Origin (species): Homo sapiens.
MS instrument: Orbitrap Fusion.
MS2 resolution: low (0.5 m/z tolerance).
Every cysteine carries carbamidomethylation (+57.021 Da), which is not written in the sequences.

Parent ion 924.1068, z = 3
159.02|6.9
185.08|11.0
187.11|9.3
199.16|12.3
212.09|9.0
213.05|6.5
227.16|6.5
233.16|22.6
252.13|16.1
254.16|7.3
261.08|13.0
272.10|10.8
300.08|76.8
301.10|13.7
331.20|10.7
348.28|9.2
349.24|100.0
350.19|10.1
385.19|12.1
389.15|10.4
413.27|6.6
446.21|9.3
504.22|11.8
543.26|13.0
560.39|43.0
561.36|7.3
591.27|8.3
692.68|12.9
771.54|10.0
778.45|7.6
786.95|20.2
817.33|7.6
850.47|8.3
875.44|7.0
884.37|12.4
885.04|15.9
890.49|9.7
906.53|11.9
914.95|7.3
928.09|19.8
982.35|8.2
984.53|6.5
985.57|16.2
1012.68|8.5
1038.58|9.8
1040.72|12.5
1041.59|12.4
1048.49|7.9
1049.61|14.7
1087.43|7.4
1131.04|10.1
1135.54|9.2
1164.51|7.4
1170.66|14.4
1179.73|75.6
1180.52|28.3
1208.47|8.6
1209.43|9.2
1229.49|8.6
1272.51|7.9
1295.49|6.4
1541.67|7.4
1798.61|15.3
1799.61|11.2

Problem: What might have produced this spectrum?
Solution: ADLIPYQDSPEGPDHSSASSGVPNPPK[Label:13C(6)15N(2)] (confidence 0.99)

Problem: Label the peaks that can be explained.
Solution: 252.13 [y(2)], 349.24 [y(3)], 560.39 [y(5)], 890.49 [y(9)], 1048.49 [y(11)], 1135.54 [y(12)], 1272.51 [y(13)], 1541.67 [y(16)], 771.54 [y(16)^2], 884.37 [y(18)^2], 928.09 [y(19)^2], 985.57 [y(20)^2], 1049.61 [y(21)^2], 1131.04 [y(22)^2], 1179.73 [y(23)^2], 786.95 [y(23)^3], 187.11 [b(2)], 300.08 [b(3)], 413.27 [b(4)], 1229.49 [b(11)], 692.68 [b(13)^2], 984.53 [b(19)^2], 331.20 [y(3)-H2O], 543.26 [y(5)-NH3], 875.44 [y(18)-H2O^2], 1170.66 [y(23)-H2O^2], 159.02 [a(2)], 272.10 [a(3)], 385.19 [a(4)], 446.21 [y(4)-NH3 or y(9)^2], 350.19 [y(3) 13C], 561.36 [y(5) 13C]

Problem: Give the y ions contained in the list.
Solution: y2, y3, y5, y9, y11, y12, y13, y16, y18, y19, y20, y21, y22 and y23.

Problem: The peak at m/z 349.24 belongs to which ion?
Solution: That's y(3) at m/z 349.24, in other words the last 3 residues (PPK), charge 1+.

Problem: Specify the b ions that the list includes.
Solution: b2, b3, b4, b11, b13 and b19.